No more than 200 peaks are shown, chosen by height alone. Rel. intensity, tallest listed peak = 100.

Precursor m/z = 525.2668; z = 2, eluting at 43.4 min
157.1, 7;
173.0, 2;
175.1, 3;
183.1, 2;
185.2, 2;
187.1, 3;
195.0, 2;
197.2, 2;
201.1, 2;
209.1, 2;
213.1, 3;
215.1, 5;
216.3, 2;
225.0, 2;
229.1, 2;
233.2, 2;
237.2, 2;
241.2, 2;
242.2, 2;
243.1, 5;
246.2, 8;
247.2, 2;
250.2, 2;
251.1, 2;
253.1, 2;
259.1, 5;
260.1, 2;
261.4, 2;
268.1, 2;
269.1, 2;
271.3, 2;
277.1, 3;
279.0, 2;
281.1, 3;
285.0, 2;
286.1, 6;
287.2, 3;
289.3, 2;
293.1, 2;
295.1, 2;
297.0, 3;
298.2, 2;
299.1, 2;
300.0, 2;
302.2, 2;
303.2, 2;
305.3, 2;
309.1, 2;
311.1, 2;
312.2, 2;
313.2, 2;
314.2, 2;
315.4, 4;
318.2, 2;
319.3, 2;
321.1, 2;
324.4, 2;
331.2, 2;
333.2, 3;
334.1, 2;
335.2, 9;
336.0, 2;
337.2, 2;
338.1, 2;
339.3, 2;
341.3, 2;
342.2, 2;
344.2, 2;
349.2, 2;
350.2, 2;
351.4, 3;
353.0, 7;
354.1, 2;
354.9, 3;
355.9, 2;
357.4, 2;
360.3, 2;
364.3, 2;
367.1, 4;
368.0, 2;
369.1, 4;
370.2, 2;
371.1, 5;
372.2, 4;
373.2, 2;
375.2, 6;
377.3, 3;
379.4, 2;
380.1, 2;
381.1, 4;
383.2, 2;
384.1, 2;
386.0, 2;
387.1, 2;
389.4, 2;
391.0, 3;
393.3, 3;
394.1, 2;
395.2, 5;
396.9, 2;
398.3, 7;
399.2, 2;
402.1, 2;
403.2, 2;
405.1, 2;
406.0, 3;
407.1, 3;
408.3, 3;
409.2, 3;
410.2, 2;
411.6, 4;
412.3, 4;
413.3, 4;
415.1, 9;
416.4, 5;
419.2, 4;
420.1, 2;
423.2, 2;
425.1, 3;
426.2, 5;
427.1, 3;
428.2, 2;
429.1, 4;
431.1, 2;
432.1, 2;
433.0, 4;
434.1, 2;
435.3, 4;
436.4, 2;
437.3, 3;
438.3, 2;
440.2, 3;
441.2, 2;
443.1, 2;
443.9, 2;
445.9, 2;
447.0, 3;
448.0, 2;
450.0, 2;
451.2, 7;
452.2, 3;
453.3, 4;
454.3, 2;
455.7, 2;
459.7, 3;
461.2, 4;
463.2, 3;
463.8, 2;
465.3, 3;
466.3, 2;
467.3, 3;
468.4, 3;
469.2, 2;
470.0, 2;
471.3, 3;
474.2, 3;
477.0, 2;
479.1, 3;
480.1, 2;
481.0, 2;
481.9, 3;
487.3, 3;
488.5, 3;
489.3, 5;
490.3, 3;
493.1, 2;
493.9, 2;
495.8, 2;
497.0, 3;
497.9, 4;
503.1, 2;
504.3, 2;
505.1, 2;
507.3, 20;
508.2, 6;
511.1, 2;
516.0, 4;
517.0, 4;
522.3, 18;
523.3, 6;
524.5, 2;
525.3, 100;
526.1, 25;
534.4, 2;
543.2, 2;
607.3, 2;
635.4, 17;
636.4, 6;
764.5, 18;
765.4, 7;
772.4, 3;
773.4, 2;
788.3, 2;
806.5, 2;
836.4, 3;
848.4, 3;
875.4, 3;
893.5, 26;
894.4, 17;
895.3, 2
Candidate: (carb)-IEELFEAR
Estimated probability: 0.85
Also possible: none
Modifications: carbamylation on the N-terminus
Elemental formula: C46H72N12O16
Theoretical neutral mass: 1048.5189 Da
Bond coverage: 7 of 7
Observed mass: 1048.519 Da
Order not fixed by the main ion series: none
What each peak is: 175.1 y1; 246.2 y2; 268.1 b2-18; 286.1 b2; 375.2 y3; 415.1 b3; 522.3 y4; 523.3 y4 13C; 635.4 y5; 636.4 y5 13C; 764.5 y6; 765.4 y6 13C; 875.4 b7; 893.5 y7; 894.4 y7 13C

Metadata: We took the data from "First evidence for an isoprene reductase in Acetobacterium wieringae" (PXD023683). The sample: organism: enrichment culture (Acetobacterium wieringae and Comamonas sp.); material: cells; medium: H2/bicarbonate minimal medium; treatment: no isoprene; time: 10 days. Peptides were produced with trypsin as the protease. How were the spectra acquired? On Orbitrap Fusion Lumos, using HCD. The fragment scans are low resolution (about ±0.5 m/z).